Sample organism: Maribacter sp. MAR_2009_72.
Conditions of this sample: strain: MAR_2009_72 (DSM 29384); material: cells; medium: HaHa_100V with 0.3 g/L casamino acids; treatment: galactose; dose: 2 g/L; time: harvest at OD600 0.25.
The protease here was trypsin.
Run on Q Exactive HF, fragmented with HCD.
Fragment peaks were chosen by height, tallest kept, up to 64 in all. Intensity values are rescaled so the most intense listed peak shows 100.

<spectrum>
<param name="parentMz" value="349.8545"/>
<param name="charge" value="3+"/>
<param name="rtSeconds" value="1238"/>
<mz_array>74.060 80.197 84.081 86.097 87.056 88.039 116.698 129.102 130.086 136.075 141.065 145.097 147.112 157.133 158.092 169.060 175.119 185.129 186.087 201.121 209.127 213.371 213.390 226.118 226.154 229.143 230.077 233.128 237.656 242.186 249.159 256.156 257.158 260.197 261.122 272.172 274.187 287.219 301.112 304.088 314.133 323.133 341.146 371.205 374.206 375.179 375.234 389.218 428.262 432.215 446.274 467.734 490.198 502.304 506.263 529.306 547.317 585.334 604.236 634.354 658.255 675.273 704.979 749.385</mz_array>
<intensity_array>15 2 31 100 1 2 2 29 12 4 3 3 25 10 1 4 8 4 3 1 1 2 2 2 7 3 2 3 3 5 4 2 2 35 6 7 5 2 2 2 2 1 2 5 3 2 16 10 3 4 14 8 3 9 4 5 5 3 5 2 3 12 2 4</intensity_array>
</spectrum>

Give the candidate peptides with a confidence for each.
LANDKMDIK
Estimated confidence: almost certain, 99%
Not ruled out: none

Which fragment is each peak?
y1++ at 74.060, Imm-K-NH3 at 84.081, Imm-L/I at 86.097, Imm-N at 87.056, Imm-D at 88.039, y1-H2O at 129.102, y1-NH3 at 130.086, y1 at 147.112, a2 at 157.133, int AN-CO at 158.092, b2 at 185.129, int AN at 186.087, int ND at 230.077, y2-H2O at 242.186, y2 at 260.197, int AND at 301.112, y7++ at 432.215, y8++ at 467.734, int DKMD at 490.198, y4 at 506.263, y5 at 634.354, y6 at 749.385